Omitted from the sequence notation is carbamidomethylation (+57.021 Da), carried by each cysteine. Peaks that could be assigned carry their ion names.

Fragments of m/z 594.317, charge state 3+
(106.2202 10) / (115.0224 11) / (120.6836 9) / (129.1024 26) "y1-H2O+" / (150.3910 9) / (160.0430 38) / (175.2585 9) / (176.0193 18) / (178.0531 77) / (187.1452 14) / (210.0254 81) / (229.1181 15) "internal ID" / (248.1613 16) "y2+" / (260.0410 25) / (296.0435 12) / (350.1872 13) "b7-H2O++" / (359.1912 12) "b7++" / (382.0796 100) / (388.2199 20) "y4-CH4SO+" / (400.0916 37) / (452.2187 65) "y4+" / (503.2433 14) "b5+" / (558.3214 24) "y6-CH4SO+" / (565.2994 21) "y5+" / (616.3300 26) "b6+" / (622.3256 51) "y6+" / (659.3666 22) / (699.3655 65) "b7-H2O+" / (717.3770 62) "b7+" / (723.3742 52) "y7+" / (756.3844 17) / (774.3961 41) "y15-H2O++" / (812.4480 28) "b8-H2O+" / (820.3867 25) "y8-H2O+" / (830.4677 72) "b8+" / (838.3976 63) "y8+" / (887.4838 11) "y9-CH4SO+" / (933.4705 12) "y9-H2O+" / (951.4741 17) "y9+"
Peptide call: KSEGTLTIIDTGIGM[+15.9949]TK
How sure: 99%
Chemical formula: C75H133N19O28S
Bonds covered: 10 of 16
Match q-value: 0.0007
Neutral mass: 1779.929 Da
Residues whose order the peaks leave open: K1-T5, G14-M15, T16-K17

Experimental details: The digestion used trypsin. The measurements used Q Exactive as the mass spectrometer and HCD for fragmentation.